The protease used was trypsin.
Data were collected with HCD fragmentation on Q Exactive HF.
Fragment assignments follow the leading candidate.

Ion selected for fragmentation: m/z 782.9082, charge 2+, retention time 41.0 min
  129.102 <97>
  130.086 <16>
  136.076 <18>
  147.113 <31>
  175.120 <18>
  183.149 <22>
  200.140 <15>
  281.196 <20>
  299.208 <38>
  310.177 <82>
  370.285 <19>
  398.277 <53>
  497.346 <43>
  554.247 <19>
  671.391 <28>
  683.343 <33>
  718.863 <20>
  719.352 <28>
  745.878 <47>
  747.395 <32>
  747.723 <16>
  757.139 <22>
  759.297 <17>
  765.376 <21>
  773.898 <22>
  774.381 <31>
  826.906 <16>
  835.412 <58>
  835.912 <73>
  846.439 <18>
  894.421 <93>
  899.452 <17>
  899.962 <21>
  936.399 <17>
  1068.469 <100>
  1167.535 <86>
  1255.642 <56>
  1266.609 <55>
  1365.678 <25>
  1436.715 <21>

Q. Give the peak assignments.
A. 147.113: y1; 310.177: y2; 554.247: y4; 894.421: y7; 1068.469: y8; 1167.535: y9; 1266.609: y10; 1365.678: y11; 683.343: y11++; 1436.715: y12; 718.863: y12++; 200.140: b2; 299.208: b3; 398.277: b4; 497.346: b5; 671.391: b6; 1255.642: b11; 129.102: y1-H2O; 130.086: y1-NH3; 281.196: b3-H2O; 370.285: a4; 773.898: prec-H2O++; 136.076: imm(Y)

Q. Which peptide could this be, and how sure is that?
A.
#1 KAVVVC(pam)PKDEDYK | fairly confident

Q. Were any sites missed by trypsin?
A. 2 (after K1 and K8).

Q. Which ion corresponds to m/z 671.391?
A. m/z 671.391 = b6; the first 6 residues (KAVVVC), charge 1+.

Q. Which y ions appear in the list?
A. y1, y2, y4, y7, y8, y9, y10, y11 and y12.